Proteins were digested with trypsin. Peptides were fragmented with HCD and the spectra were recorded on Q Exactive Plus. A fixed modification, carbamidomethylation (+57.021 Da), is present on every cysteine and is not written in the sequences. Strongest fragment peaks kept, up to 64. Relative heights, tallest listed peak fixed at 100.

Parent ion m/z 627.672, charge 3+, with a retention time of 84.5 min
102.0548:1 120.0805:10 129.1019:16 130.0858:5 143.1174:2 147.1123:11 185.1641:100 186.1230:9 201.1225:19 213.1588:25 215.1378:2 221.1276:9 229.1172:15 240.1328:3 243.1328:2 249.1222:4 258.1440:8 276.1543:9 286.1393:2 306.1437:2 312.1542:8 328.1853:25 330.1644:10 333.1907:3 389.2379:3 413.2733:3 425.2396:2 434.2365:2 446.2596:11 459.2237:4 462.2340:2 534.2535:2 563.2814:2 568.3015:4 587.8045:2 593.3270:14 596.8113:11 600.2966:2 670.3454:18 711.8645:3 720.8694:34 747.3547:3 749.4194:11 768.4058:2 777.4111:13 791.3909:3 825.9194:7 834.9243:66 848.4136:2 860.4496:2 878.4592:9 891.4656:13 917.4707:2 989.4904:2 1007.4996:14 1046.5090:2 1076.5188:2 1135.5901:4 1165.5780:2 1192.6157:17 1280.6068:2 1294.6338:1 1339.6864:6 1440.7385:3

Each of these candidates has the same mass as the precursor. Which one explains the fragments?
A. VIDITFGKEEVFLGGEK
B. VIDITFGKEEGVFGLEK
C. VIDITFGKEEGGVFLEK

B, sequence VIDITFGKEEGVFGLEK.

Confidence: confident
Matched peaks: imm(E) 102.0548, imm(F) 120.0805, y1-H2O 129.1019, y1-NH3 130.0858, y1 147.1123, a2 185.1641, internal GK 186.1230, internal ID-CO 201.1225, b2 213.1588, internal IT 215.1378, internal TF-CO 221.1276, internal ID 229.1172, internal LE 243.1328, internal TF 249.1222, y2-H2O 258.1440, y2 276.1543, internal EGV 286.1393, internal TFG 306.1437, internal DIT-H2O 312.1542, b3 328.1853, internal DIT 330.1644, internal FGK 333.1907, y3 389.2379, internal TFGK 434.2365, y4 446.2596, internal FGKE 462.2340, y10++ 568.3015, y11-H2O++ 587.8045, y5 593.3270, y11++ 596.8113, y12++ 670.3454, y13-H2O++ 711.8645, y13++ 720.8694, y7 749.4194, y14-H2O++ 768.4058, y14++ 777.4111, y15-H2O++ 825.9194, y15++ 834.9243, y8-H2O 860.4496, y8 878.4592, y16++ 891.4656, y9-H2O 989.4904, y9 1007.4996, y10 1135.5901, y11 1192.6157, y12 1339.6864, y13 1440.7385